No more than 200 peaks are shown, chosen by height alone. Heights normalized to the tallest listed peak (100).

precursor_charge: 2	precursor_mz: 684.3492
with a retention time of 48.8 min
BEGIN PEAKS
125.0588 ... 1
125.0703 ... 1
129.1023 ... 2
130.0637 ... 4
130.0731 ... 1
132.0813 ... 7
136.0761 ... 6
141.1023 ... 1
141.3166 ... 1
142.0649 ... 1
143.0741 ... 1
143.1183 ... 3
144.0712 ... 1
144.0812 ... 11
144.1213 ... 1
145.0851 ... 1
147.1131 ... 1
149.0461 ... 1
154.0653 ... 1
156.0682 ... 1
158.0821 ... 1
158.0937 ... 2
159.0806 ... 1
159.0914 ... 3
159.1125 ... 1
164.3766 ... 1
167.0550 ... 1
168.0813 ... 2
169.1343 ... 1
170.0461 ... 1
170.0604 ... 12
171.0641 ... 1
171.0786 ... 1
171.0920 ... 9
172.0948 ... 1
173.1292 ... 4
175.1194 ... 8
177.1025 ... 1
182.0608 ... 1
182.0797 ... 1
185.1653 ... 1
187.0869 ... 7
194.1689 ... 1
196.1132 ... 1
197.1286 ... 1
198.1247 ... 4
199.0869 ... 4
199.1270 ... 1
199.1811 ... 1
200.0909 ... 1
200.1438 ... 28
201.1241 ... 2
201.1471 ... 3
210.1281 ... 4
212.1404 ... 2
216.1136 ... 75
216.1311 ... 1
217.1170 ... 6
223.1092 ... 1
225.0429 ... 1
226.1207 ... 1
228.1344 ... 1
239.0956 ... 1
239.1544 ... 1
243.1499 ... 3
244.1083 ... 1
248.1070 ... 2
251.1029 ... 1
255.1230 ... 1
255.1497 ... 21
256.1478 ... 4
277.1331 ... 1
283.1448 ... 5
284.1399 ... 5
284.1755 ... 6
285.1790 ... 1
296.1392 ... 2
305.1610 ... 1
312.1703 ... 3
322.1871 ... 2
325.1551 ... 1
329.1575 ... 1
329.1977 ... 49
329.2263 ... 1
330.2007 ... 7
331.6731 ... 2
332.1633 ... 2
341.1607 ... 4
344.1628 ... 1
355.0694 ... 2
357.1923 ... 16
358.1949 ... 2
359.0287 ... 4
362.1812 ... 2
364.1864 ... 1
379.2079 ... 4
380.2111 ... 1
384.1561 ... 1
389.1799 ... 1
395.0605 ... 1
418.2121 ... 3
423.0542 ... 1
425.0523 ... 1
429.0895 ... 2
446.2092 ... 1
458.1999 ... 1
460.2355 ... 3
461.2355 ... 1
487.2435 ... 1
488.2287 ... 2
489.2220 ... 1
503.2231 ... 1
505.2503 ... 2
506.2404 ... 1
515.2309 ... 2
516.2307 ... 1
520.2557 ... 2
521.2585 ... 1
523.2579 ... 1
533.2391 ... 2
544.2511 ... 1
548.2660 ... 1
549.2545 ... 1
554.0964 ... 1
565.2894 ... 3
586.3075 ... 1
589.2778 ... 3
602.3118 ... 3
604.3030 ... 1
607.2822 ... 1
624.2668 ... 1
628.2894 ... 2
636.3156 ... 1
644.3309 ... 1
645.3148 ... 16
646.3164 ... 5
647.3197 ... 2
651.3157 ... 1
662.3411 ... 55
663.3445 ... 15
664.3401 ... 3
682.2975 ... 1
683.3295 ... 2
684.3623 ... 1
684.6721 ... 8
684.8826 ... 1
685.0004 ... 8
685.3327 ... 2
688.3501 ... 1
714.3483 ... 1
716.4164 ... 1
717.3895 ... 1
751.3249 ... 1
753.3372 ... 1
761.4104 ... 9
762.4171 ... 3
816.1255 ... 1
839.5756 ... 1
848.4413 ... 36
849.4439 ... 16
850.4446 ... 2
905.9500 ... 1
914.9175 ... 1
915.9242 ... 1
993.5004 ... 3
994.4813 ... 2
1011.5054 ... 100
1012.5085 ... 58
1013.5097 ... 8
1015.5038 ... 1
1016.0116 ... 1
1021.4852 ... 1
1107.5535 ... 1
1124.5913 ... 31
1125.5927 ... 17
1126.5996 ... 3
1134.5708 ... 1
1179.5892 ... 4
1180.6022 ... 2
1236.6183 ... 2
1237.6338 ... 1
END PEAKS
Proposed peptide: (cam)-WLYSVPWGFR
Assignment confidence: probable
Alternative assignments: none found
Calculated mass: 1366.6822 Da | Mass error: +1.2 ppm | Intensity explained: 69% | Organism: Homo sapiens | Residues whose order the peaks leave open: none
Annotation: Imm-Y at 136.0761; y1-17 at 158.0937; Imm-W at 159.0914; int(VP-28) at 169.1343; y1 at 175.1194; int(VP) at 197.1286; a1 at 216.1136; a1 M+1 at 217.1170; int(YS-28) at 223.1092; b1 at 244.1083; int(YS) at 251.1029; int(PW) at 284.1399; y2-17 at 305.1610; y2 at 322.1871; a2 at 329.1977; a2 M+1 at 330.2007; y5^2 at 331.6731; int(PWG) at 341.1607; b2 at 357.1923; b2 M+1 at 358.1949; y3-17 at 362.1812; int(LYS) at 364.1864; y3 at 379.2079; y3 M+1 at 380.2111; int(PWGF) at 488.2287; b3 at 520.2557; b3 M+1 at 521.2585; y4-17 at 548.2660; y4 at 565.2894; b4-18 at 589.2778; b4 at 607.2822; y5-17 at 645.3148; y5-17 M+1 at 646.3164; y5-17 M+2 at 647.3197; y5 at 662.3411; y5 M+1 at 663.3445; b5-18 at 688.3501; y6 at 761.4104; y6 M+1 at 762.4171; y7 at 848.4413; y7 M+1 at 849.4439; y7 M+2 at 850.4446; y8-18 at 993.5004; y8-17 at 994.4813; y8 at 1011.5054; y8 M+1 at 1012.5085; y8 M+2 at 1013.5097; y9-17 at 1107.5535; y9 at 1124.5913; y9 M+1 at 1125.5927; y9 M+2 at 1126.5996

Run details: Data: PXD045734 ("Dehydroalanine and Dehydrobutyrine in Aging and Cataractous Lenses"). Material from Homo sapiens was analysed. Sample conditions: material: lens fiber cells; extract: urea-insoluble fraction. Digestion protease: trypsin. These are HCD spectra acquired on Q Exactive.